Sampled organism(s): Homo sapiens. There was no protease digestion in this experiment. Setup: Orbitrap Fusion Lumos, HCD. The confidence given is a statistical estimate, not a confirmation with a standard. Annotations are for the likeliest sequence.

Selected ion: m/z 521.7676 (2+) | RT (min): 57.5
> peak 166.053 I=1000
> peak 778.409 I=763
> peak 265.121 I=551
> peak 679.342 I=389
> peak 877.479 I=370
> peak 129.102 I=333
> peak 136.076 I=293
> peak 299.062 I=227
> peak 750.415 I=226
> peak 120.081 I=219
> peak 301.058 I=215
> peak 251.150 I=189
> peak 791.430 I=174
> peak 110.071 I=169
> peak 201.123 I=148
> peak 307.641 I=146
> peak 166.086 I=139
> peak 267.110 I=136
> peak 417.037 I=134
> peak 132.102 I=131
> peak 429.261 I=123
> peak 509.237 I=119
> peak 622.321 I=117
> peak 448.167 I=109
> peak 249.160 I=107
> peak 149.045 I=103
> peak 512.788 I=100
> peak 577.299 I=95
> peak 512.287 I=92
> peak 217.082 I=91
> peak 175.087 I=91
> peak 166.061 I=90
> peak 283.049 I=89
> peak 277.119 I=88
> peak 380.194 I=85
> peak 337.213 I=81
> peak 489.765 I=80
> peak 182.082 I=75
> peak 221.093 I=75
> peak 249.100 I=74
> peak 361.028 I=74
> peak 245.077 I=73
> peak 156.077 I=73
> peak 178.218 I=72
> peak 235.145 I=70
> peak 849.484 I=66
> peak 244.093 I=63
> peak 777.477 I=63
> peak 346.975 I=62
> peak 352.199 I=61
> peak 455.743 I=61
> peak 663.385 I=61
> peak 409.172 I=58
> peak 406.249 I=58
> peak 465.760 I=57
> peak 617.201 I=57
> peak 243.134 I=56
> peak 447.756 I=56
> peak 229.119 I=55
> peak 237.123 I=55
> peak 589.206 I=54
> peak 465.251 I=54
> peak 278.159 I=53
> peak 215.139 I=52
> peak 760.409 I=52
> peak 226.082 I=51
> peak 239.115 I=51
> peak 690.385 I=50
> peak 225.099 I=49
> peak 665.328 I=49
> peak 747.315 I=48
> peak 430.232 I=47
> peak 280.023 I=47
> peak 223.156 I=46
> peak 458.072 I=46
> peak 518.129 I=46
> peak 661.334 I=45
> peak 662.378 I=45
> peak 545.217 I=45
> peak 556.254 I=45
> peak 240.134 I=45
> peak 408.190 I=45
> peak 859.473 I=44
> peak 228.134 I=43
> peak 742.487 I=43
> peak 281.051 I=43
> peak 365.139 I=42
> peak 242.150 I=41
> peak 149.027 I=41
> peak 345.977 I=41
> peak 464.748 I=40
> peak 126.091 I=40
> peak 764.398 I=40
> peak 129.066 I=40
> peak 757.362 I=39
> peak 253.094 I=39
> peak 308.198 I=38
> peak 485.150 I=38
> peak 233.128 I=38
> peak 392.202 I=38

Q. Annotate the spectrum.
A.
- 166.053: y1 +M[Oxidation]
- 265.121: y2 +V
- 267.110: b2 +HE
- 380.194: b3 +L
- 509.237: b4 +E
- 622.321: b5 +L
- 679.342: b6 +G
- 778.409: b7 +V
- 877.479: b8 +V
- 201.123: y2-CH4SO
- 249.100: b2-H2O
- 661.334: b6-H2O
- 859.473: b8-H2O
- 239.115: a2
- 352.199: a3
- 750.415: a7
- 849.484: a8
- 489.765: parent-CH4SO²⁺
- 110.071: imm(H)

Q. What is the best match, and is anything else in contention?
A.
  HELELGVVM[Oxidation]: 0.99

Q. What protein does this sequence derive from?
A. Oxaloacetate tautomerase FAHD1, mitochondrial (FAHD1, Q6P587), residues 67 to 75.

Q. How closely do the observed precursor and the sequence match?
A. By calculation the m/z is 521.7655, which means an error of +4.0 ppm.